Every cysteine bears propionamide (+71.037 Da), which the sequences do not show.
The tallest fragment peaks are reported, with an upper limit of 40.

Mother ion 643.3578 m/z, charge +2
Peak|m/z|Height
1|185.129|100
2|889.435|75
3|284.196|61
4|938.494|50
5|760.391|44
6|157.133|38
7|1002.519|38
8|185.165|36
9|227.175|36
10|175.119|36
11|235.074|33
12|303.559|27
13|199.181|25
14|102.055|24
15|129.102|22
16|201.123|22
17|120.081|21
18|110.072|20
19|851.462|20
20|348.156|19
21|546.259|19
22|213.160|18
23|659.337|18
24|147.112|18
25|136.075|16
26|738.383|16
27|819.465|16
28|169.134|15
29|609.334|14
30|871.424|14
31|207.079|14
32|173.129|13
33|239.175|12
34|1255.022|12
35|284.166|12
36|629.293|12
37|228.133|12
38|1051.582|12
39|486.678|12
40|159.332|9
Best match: ALVIETLNEQR
Probability correct: 0.99
Modified residues: none | Elemental formula: C55H96N16O19 | Calculated monoisotopic mass: 1284.7038 Da | Matched intensity: 52% | Cleavages seen: 7 of 10 | Source protein: RUS family member 1 (RUSF1, G3N1G1) | Location: 275-285 | Measured neutral mass: 1284.701 Da
Fragment ions: 175.119 is y1+, 546.259 is y4+, 659.337 is y5+, 760.391 is y6+, 889.435 is y7+, 1002.519 is y8+, 185.129 is b2+, 284.196 is b3+, 871.424 is y7-H2O+, 157.133 is a2+, 185.165 is internal LV-CO, 213.160 is internal LV, 228.133 is internal LN, 102.055 is imm E

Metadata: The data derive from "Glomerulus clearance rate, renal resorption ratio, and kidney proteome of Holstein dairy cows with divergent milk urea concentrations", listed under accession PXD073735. Species of origin: Bos taurus. Experimental condition: strain: German Holstein; material: kidney cortex and medulla; medium: total mixed ration, 15% crude protein. Protein digestion was performed with trypsin. Which instrument? Q Exactive HF.